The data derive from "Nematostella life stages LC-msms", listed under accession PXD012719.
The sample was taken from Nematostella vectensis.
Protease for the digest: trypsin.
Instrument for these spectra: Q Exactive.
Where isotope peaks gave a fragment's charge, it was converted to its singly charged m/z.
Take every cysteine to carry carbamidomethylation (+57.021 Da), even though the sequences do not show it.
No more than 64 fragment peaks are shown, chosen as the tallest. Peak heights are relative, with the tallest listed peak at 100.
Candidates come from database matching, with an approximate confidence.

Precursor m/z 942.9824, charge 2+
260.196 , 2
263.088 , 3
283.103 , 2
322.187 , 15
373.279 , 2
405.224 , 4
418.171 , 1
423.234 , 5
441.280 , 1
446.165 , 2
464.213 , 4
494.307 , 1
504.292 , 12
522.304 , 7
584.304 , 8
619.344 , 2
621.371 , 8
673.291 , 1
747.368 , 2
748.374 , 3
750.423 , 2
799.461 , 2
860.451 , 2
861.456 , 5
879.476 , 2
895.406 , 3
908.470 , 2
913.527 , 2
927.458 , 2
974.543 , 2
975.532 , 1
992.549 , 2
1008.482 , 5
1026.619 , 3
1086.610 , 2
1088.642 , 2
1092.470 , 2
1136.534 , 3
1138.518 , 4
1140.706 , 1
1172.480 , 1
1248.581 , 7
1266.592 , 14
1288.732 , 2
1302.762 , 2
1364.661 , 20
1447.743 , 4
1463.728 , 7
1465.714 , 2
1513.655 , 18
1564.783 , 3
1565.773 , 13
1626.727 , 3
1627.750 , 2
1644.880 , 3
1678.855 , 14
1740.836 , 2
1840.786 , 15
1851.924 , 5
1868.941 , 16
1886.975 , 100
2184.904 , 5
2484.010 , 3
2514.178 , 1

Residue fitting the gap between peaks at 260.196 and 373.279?
The gap comes to 113.083. The residue that fits is leucine or isoleucine (L/I), residue mass 113.084.

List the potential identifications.
AHLTVVQELCDMDLLK, 99%

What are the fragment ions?
y2 at 260.196, y3 at 373.279, y5 at 619.344, y9 at 1136.534, b3 at 322.187, b4 at 423.234, b5 at 522.304, b6 at 621.371, b11 at 1266.592, b4-H2O at 405.224, b5-H2O at 504.292, b8-H2O at 860.451, b8-NH3 at 861.456, b9-NH3 at 974.543, b11-H2O at 1248.581, a5 at 494.307

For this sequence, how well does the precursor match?
The calculated m/z comes out at 942.9815, for an error of +0.9 ppm.

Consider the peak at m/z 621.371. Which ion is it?
m/z 621.371 is b6: the first 6 residues (AHLTVV), charge 1+.

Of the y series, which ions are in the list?
y2, y3, y5 and y9.